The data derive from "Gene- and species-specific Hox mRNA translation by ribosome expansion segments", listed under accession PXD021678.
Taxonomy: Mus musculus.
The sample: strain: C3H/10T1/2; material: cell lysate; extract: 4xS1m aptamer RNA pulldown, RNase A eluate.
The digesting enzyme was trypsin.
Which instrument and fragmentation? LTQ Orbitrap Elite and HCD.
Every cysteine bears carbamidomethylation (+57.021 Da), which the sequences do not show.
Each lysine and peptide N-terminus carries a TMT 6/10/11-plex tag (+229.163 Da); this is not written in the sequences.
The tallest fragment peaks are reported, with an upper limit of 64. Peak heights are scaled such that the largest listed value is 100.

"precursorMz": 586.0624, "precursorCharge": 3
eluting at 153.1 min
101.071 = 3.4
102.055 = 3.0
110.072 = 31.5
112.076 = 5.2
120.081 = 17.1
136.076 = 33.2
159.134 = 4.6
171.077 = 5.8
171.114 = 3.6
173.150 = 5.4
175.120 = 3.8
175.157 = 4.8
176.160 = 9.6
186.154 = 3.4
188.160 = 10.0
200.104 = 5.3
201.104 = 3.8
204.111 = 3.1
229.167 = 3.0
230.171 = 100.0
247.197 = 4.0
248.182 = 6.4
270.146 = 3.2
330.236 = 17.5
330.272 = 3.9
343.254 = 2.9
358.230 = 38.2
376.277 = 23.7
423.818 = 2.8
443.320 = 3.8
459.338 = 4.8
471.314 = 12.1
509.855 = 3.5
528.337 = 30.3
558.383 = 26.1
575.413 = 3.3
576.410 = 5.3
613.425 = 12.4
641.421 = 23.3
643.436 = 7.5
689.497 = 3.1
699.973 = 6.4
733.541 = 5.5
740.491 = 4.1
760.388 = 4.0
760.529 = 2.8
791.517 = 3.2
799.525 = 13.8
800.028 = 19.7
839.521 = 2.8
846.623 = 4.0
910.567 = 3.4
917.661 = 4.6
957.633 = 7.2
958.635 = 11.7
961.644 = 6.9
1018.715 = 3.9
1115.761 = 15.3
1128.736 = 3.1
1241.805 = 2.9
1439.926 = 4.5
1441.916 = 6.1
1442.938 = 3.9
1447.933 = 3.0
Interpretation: QLGLPTALKK, probability 99%
Modified residues: only the fixed ones
Molecular formula: C73[13C]12H149N16[15N]3O19
Calculated monoisotopic mass: 1755.1591 Da
Mass error: +3.6 ppm
Cleavages seen: 9 of 9
Residues whose order the peaks leave open: none
Assigned peaks: 101.071 immonium Q, 230.171 whole tag, 270.146 int(PTA), 330.236 a1, 358.230 b1, 376.277 y1, 423.818 y3^2+, 443.320 a2, 459.338 y4^2+, 471.314 b2, 509.855 y5^2+, 528.337 b3, 558.383 y6^2+, 613.425 a4, 641.421 b4, 643.436 y8^2+, 699.973 y9^2+, 733.541 y2, 740.491 int(PTALK), 839.521 b6, 846.623 y3, 910.567 b7, 917.661 y4, 1018.715 y5, 1115.761 y6